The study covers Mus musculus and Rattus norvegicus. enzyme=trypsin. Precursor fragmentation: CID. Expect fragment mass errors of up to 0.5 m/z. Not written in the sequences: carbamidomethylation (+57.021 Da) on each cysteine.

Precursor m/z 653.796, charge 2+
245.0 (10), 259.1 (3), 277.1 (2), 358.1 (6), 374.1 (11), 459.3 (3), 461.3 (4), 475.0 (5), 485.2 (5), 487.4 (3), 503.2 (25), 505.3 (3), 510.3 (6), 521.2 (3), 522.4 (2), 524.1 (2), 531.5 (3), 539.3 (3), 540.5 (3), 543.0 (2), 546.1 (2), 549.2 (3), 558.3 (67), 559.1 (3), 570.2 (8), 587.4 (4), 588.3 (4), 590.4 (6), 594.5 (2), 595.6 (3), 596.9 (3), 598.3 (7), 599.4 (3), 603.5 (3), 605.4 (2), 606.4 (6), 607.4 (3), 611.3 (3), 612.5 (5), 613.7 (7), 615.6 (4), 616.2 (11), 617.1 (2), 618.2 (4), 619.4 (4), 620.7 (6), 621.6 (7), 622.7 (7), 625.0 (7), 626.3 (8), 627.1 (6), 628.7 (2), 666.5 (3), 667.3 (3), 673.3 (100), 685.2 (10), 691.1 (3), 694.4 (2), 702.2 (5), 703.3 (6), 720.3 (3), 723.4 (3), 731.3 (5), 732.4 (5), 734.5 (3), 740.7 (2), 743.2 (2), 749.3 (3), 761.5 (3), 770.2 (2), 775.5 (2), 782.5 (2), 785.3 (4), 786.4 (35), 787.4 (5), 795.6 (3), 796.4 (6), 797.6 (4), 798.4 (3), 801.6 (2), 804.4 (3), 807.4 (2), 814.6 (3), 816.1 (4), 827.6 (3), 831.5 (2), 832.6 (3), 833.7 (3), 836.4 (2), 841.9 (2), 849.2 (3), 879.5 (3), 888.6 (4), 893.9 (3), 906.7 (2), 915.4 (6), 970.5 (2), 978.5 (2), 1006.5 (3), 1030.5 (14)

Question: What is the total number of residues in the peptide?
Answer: It has 11 residues.

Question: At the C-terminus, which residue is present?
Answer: Residue: arginine (R).

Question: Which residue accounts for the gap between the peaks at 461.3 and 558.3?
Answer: They sit 97.0 apart, and that matches proline (P) (residue mass 97.1).

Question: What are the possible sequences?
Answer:
1. EFDELS[Formyl]PSAQR | 90%

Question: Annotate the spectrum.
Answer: {"b2-H2O": 259.1, "b2": 277.1, "b3-H2O or y3": 374.1, "y4": 461.3, "b4-H2O": 503.2, "b4": 521.2, "y5": 558.3, "y5 iso1": 559.1, "b5-H2O": 616.2, "b5-H2O iso1": 617.1, "y6": 673.3, "b6-H2O": 731.3, "b6": 749.3, "y7": 786.4, "y7 iso1": 787.4, "y9": 1030.5}

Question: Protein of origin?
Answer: Sarcoplasmic/endoplasmic reticulum calcium ATPase 2 (Atp2a2, O55143, Mus musculus), residues 656 to 666 (not unique: other genes encoding it, 3).